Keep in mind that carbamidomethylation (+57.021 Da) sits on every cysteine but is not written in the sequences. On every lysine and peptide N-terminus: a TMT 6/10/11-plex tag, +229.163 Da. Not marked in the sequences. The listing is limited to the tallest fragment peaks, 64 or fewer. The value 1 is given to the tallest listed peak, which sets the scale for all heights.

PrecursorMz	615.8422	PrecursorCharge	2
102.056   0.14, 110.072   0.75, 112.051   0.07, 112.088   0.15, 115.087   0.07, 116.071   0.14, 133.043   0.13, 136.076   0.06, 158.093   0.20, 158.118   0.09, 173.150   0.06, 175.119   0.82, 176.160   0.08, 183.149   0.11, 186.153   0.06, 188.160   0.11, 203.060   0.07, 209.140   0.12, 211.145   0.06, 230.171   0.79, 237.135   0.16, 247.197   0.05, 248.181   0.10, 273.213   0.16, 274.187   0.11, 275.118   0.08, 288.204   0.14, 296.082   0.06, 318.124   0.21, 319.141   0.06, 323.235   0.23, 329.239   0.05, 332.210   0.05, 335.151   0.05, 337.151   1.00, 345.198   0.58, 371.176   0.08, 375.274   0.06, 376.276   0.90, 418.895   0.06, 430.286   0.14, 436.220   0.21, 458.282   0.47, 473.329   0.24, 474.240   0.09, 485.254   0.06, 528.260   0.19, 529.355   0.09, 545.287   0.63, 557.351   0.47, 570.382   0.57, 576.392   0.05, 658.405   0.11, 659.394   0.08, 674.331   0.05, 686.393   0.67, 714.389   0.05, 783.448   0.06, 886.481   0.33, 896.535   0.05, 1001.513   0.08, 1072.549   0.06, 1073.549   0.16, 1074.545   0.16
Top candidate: DLVEPLCR
Chance of being right: 0.99
Calculated mass: 1229.6641 Da
Error: +4.7 ppm
Intensity explained: 47%
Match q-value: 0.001
Precursor neutral mass: 1229.670 Da
Fragment annotation:
175.12 → y1
335.15 → y2
545.29 → y4
674.33 → y5
886.48 → y7
345.20 → b1
458.28 → b2
557.35 → b3
686.39 → b4
783.45 → b5
896.54 → b6
158.09 → y1-NH3
318.12 → y2-NH3
528.26 → y4-NH3
430.29 → a2
529.36 → a3
371.18 → internal PLC
102.06 → immonium E
112.09 → immonium R-NH3
133.04 → immonium C(cam)
230.17 → cleaved tag

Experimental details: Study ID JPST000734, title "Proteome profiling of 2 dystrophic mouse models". Species: Mus musculus. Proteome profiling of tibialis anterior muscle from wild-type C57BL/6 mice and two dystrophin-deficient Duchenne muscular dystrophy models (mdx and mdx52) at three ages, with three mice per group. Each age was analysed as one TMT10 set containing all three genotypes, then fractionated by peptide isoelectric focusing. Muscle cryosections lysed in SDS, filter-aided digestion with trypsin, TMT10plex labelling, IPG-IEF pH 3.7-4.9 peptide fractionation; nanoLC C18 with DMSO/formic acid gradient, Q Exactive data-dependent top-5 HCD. Conditions of this sample: strain: C57BL/6 background; material: tibialis anterior muscle; health: mixed: healthy and Duchenne muscular dystrophy models; time: 16 weeks of age; multiplexed genotypes: wild type, mdx, mdx52 (3 mice each); fraction: IEF fraction 34. The proteins were cleaved with trypsin. The measurements used Q Exactive as the mass spectrometer and HCD for fragmentation.